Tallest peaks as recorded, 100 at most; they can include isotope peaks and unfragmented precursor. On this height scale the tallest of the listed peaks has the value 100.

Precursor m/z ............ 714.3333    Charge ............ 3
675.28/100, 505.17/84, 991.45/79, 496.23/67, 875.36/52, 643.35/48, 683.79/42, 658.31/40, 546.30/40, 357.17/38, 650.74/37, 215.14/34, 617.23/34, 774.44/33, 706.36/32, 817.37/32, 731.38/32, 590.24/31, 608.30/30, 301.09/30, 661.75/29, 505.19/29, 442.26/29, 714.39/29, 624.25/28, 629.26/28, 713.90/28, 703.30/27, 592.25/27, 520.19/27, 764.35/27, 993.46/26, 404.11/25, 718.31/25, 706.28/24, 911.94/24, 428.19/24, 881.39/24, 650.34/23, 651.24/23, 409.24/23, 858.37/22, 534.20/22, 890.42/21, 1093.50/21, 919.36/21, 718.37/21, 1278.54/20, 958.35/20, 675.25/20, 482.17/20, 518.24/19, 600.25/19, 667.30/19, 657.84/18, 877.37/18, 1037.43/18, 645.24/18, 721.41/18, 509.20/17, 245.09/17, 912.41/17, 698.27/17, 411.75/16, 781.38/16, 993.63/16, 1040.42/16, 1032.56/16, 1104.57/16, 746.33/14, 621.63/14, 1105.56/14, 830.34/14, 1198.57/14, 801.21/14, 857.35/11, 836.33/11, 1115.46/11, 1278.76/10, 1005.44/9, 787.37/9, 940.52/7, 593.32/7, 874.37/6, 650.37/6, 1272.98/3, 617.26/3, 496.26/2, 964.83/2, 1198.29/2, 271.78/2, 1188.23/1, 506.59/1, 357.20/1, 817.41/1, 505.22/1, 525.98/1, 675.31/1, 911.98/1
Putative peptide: [+57.0215]-C[+57.0215]TADLGAQYITC[+57.0215]SPHYVK
Reliability: 75%
What each peak is: 675.28 b6, 505.17 b4, 991.45 y8, 496.23 y8^2+, 643.35 y5, 546.30 y4, 357.17 internal-ADLG, 301.09 b2-H2O, 911.94 y16^2+, 409.24 y3, 858.37 b15-NH3^2+, 890.42 y7, 600.25 b5-H2O, 1037.43 b9, 1104.57 y9, 746.33 b7, 857.35 b8-NH3, 874.37 b8

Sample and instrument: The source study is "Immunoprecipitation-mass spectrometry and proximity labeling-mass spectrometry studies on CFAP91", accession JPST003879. Sample species: Mus musculus. The peptides result from digestion with trypsin.